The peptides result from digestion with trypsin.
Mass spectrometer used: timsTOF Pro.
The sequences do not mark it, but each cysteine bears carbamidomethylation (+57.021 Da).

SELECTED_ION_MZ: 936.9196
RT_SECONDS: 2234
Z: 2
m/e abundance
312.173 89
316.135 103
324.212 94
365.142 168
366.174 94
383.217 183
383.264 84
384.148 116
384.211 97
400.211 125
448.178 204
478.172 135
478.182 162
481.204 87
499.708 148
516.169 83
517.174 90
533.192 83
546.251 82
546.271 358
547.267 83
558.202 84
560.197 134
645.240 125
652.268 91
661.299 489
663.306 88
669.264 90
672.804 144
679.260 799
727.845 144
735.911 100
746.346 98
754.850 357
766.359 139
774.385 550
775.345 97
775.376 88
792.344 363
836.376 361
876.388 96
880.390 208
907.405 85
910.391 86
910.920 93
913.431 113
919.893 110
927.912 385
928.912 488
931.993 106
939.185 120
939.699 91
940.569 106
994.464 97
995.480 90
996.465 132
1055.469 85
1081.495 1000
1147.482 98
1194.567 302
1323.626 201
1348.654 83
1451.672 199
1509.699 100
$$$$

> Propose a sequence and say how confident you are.
NSYGQEISGYIDYAHR, probability 99%

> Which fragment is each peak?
[(1081.495, "y9+"), (679.260, "b6+"), (774.385, "y6+"), (661.299, "y5+"), (927.912, "parent-H2O++"), (792.344, "b7+"), (836.376, "y14++"), (546.271, "y4+"), (754.850, "y13++"), (1194.567, "y10+"), (1323.626, "y11+"), (1451.672, "y12+"), (383.217, "y3+"), (365.142, "b3+"), (746.346, "y13-NH3++"), (994.464, "y8+"), (312.173, "y2+"), (533.192, "b5-NH3+")]

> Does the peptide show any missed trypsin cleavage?
The peptide contains none.

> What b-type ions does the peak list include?
b3, b6 and b7.

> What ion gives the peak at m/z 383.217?
The annotation at m/z 383.217 is y3+, which stands for the last 3 residues (AHR), charge 1+.